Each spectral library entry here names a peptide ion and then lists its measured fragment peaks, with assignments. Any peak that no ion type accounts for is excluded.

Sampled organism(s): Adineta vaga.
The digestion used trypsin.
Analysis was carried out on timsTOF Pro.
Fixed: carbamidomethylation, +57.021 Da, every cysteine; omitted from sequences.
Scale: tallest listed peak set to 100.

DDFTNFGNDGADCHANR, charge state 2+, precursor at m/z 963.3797
360.202 ... 3 (y3);
575.210 ... 1 (b5-H2O);
593.224 ... 1 (b5);
657.287 ... 3 (y5);
722.278 ... 2 (b6-H2O);
740.290 ... 3 (b6);
772.316 ... 2 (y6);
900.373 ... 3 (y8);
905.871 ... 2 (y16²⁺);
954.368 ... 5 (precursor-H2O²⁺);
1026.379 ... 2 (b9);
1186.469 ... 4 (y11);
1333.534 ... 2 (y12);
1447.562 ... 1 (y13);
1695.694 ... 4 (y15);
1925.746 ... 100 (precursor)
Match confidence: confident, 99%

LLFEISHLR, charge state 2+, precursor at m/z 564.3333
227.175 ... 3 (b2);
249.125 ... 2 (int(FE-CO));
277.118 ... 4 (int(FE));
288.203 ... 2 (y2);
374.246 ... 2 (b3);
377.712 ... 1 (y6²⁺);
390.204 ... 3 (int(LFE));
408.237 ... 1 (y3-NH3);
425.267 ... 4 (y3);
475.294 ... 2 (a4);
495.269 ... 2 (y4-NH3);
503.288 ... 5 (b4);
507.790 ... 5 (y8²⁺);
512.295 ... 29 (y4);
555.331 ... 1 (precursor-H2O²⁺);
608.357 ... 2 (y5-NH3);
625.379 ... 41 (y5);
736.410 ... 1 (y6-H2O);
754.422 ... 47 (y6);
840.463 ... 1 (b7);
901.489 ... 100 (y7);
1014.574 ... 12 (y8);
1127.663 ... 9 (precursor)
Match confidence: confident, 99%